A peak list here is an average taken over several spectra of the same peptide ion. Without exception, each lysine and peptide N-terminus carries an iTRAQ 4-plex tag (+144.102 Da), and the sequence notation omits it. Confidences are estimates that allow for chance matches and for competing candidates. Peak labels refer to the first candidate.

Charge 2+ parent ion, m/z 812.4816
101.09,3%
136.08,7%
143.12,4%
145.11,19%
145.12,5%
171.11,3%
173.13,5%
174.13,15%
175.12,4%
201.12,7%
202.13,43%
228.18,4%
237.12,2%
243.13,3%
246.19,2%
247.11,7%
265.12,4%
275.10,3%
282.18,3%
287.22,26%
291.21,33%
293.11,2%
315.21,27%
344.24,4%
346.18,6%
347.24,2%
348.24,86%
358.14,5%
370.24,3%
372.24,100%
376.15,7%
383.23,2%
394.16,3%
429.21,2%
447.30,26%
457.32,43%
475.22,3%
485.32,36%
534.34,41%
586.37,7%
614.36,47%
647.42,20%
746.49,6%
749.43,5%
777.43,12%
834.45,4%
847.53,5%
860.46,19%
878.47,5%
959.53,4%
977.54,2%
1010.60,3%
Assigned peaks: 291.21 -> y1 +K | 348.24 -> y2 +G | 447.30 -> y3 +V | 534.34 -> y4 +S | 647.42 -> y5 +I | 746.49 -> y6 +V | 847.53 -> y7 +T | 1010.60 -> y8 +Y | 202.13 -> b1 +G | 315.21 -> b2 +L | 372.24 -> b3 +G | 485.32 -> b4 +L | 614.36 -> b5 +E | 777.43 -> b6 +Y | 878.47 -> b7 +T | 977.54 -> b8 +V | 860.46 -> b7-H2O | 959.53 -> b8-H2O | 174.13 -> a1 | 287.22 -> a2 | 344.24 -> a3 | 457.32 -> a4 | 586.37 -> a5 | 749.43 -> a6 | 143.12 -> internal-LG-CO | 171.11 -> internal-LG | 173.13 -> internal-TV-CO | 201.12 -> internal-TV | 237.12 -> internal-YT-CO | 243.13 -> internal-LE | 247.11 -> internal-YT-H2O | 265.12 -> internal-YT | 275.10 -> internal-EY-H2O | 293.11 -> internal-EY | 376.15 -> internal-EYT-H2O | 394.16 -> internal-EYT | 136.08 -> Imm-Y | 145.11 -> tag ion
Candidate: GLGLEYTVISVGK (confident)
PTMs: only the fixed ones
Chemical formula: C69[13C]6H126N16[15N]2O21
Cleavages seen: 12 of 12
From protein: ATP synthase gamma chain 1, chloroplastic (ATPC1, Q01908)
Position in protein: 159-171

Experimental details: The sample was obtained from Arabidopsis thaliana. Fragmented using HCD.